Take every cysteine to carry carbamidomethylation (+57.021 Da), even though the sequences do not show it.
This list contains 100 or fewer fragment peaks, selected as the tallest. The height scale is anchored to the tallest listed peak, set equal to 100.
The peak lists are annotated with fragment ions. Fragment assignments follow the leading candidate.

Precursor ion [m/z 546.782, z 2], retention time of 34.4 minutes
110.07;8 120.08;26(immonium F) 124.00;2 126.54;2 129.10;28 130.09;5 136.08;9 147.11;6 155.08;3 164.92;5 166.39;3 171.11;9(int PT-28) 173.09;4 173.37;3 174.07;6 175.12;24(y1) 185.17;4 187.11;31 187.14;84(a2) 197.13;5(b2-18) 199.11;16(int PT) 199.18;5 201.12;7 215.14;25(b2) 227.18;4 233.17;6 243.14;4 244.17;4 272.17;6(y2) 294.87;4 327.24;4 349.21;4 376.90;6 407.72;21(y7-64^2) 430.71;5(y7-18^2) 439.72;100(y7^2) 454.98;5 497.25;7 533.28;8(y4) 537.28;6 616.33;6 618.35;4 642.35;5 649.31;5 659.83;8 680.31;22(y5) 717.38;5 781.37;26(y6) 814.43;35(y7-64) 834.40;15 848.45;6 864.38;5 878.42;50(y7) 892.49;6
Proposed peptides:
  TIPTM(ox)FNPR	0.99
Modified residues: oxidation on M5
Chemical formula: C48H77N13O14S
Intensity explained: 65%
Bonds covered: 6 of 8
Taxon: Homo sapiens
Order not fixed by the main ion series: T1-I2, F6-N7

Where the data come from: Sample source (organism): Homo sapiens. Enzyme: trypsin. The fragmentation method was HCD.